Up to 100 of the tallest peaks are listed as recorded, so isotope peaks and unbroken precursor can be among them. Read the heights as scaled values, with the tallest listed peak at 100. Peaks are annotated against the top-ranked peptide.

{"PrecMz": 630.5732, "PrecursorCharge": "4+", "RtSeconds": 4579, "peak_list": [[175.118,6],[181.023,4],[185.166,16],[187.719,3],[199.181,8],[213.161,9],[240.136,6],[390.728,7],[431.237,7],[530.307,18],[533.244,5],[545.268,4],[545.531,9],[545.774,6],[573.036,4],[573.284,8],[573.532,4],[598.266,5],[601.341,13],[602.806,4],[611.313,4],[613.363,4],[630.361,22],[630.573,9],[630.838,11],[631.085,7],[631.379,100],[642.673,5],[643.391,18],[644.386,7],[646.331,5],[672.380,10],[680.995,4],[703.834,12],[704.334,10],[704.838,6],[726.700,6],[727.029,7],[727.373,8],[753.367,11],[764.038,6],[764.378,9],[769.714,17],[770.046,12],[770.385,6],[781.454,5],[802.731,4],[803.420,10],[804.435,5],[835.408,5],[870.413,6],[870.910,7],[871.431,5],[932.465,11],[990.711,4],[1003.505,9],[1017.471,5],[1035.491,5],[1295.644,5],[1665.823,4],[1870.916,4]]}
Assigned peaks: y4+ 530.307; y5+ 643.391; y19+++ 769.714; a2+ 185.166; b12++ 703.834; y19+++ 13C 770.046; b13++ 753.367; b12++ 13C 704.334; precursor++++ 630.573; b2+ 213.161; b10-H2O++ 573.284; y3+ 431.237; y6++ 390.728; y18+++ 13C 727.029; b15++ 13C 870.910; b15++ 870.413; y18+++ 726.700; b4++ 240.136; y19+++ 13C2 770.385; y1+ 175.118; b12++ 13C2 704.838; y16+++ 642.673; b11++ 646.331; b9-NH3++ 545.268; y20+++ 802.731
Assignment: LVEHDQLRDGQDVYAHLVQQR (high)
Modifications: none
Molecular formula: C108H171N35O35
Calculated monoisotopic mass: 2518.2677 Da
Share of listed intensity explained: 40%
Bond coverage: 13 of 20
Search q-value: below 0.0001
From protein: Antigen peptide transporter 2 (Tap2, P36371)
Species: Mus musculus
Precursor neutral mass: 2518.264 Da

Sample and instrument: Organism(s): Mus musculus. The proteins were cleaved with trypsin. Fragmentation: HCD; instrument: Orbitrap Exploris 480.